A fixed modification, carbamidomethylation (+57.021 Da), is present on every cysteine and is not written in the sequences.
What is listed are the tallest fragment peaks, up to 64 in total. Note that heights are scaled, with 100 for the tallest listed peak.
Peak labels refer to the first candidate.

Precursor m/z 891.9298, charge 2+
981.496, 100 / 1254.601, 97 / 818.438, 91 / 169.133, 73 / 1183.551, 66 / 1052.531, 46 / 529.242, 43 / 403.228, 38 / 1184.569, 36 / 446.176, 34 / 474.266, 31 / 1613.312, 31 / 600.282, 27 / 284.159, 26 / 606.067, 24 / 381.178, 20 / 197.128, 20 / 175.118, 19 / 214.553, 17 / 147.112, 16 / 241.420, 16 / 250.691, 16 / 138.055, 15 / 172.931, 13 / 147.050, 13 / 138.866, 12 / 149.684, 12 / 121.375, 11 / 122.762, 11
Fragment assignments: y1 +K (147.11); y4 +AQG (403.23); y5 +A (474.27); y9 (818.44); y10 +Y (981.50); y11 +A (1052.53); y13 +AM (1254.60); b2 +PV (197.13); b3 +S (284.16); b5 +NM (529.24); b6 +A (600.28); b4-NH3 (381.18); a2 (169.13)
Peptide: PVSNMAMAYGSSLAAQGK [confident]
Molecular formula: C75H123N21O25S2; Theoretical neutral mass: 1781.8440 Da; Explained intensity: 64%; Protein match: Protein YIF1B (YIF1B, Q5BJH7); Residues: 76-93; Species: Homo sapiens

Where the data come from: Taxon: Homo sapiens. Frag. method: HCD.